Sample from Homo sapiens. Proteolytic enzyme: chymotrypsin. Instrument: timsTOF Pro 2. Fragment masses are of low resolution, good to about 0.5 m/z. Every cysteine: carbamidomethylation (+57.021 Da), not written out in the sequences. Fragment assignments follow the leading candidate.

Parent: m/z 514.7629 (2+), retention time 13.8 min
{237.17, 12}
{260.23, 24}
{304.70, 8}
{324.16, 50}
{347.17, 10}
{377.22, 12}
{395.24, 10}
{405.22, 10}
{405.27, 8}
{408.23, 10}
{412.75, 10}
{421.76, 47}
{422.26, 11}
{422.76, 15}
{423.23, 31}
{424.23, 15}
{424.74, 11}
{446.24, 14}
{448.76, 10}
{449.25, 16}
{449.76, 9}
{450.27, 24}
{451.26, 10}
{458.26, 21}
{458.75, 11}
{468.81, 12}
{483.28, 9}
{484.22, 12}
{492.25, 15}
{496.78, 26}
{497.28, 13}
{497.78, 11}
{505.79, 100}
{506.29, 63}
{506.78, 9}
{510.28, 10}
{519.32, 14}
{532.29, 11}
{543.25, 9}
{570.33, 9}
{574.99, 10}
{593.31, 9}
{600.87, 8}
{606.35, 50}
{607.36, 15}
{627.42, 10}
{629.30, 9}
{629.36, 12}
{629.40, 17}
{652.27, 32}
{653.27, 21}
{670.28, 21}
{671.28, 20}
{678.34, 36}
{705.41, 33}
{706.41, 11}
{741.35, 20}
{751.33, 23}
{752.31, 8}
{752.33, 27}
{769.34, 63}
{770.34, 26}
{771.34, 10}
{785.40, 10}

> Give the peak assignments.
[(260.23, "y2 +KL"), (519.32, "y4 +CV"), (606.35, "y5 +S"), (705.41, "y6 +V"), (421.76, "y7^2 +H"), (324.16, "b3 +EGH"), (423.23, "b4 +V"), (510.28, "b5 +S"), (670.28, "b6 +C"), (769.34, "b7 +V"), (405.22, "b4-H2O"), (492.25, "b5-H2O"), (652.27, "b6-H2O"), (751.33, "b7-H2O"), (505.79, "parent-H2O^2"), (607.36, "y5+i"), (706.41, "y6+i"), (752.31, "b7-H2O+i"), (770.34, "b7+i")]

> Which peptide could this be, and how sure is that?
EGHVSCVKL (confidence 99%)